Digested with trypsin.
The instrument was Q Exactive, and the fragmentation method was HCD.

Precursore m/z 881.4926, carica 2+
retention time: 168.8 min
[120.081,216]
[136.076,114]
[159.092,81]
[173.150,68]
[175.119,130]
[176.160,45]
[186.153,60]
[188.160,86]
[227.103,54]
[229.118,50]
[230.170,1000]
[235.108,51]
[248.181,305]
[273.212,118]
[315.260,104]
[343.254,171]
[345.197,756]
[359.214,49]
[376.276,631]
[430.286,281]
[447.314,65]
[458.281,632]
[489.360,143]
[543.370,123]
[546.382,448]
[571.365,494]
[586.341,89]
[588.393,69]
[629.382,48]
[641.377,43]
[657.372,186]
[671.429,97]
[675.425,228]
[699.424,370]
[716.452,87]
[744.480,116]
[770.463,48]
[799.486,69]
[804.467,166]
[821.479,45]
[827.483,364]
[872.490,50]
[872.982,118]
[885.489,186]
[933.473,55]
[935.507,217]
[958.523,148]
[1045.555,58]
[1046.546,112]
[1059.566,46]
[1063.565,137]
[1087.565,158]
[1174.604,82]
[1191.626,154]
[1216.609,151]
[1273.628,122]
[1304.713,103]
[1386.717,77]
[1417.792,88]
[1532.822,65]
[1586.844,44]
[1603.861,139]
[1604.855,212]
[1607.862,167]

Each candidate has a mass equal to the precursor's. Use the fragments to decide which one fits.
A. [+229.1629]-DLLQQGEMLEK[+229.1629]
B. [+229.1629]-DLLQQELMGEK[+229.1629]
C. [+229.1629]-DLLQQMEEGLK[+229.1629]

Option: C; peptide: [+229.1629]-DLLQQMEEGLK[+229.1629]. How many b and y ions does each candidate match? 12 for A, 12 for B and 20 for C.

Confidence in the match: almost certain
Marked peaks: intact tag = 230.170, b1 = 345.197, y1 = 376.276, a2 = 430.286, b2 = 458.281, y2 = 489.360, a3 = 543.370, y3 = 546.382, b3 = 571.365, a4 = 671.429, y4 = 675.425, b4 = 699.424, a5 = 799.486, y5 = 804.467, b5 = 827.483, precursor-H2O++ = 872.490, precursor-NH3++ = 872.982, y6 = 935.507, b6 = 958.523, y7-H2O = 1045.555, y7-NH3 = 1046.546, a7 = 1059.566, y7 = 1063.565, b7 = 1087.565, y8-NH3 = 1174.604, y8 = 1191.626, b8 = 1216.609, b9 = 1273.628, y9 = 1304.713, b10 = 1386.717, y10 = 1417.792